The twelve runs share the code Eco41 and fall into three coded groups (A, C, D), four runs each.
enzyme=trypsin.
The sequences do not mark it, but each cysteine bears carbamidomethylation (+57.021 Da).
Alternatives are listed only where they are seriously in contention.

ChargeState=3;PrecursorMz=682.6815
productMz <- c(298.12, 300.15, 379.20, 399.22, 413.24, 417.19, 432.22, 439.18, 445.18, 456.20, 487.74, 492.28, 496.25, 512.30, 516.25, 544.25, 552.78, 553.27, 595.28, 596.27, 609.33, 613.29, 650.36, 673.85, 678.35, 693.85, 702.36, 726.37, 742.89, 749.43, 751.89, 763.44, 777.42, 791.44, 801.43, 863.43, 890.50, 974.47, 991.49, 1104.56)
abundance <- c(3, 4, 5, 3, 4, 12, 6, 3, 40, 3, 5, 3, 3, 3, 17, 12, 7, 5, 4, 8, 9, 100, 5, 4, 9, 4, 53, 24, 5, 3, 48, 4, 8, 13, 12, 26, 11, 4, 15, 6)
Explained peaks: [(613.29, "y5"), (726.37, "y6 +L"), (863.43, "y7 +H"), (432.22, "y7++"), (991.49, "y8 +Q"), (496.25, "y8++"), (1104.56, "y9 +L"), (552.78, "y9++"), (609.33, "y10++ +L"), (673.85, "y11++ +E"), (702.36, "y12++ +G"), (751.89, "y13++ +V"), (801.43, "y14++ +V"), (298.12, "b2 +(pyro)-QW"), (445.18, "b3 +F"), (544.25, "b4 +V"), (595.28, "y5-H2O"), (596.27, "y5-NH3"), (974.47, "y8-NH3"), (487.74, "y8-NH3++"), (693.85, "y12-NH3++"), (742.89, "y13-H2O++"), (417.19, "a3"), (300.15, "internal-GEL"), (379.20, "internal-LQH"), (399.22, "internal-VGEL"), (413.24, "internal-GELL"), (439.18, "internal-PPED")]
Match: (pyro)-QWFVVGELLQHLPPEDR [confident, 99%]
Elemental formula: C96H140N24O26
Calculated mass: 2045.0371 Da
Cleavages seen: 11 of 16
Precursor neutral mass: 2045.023 Da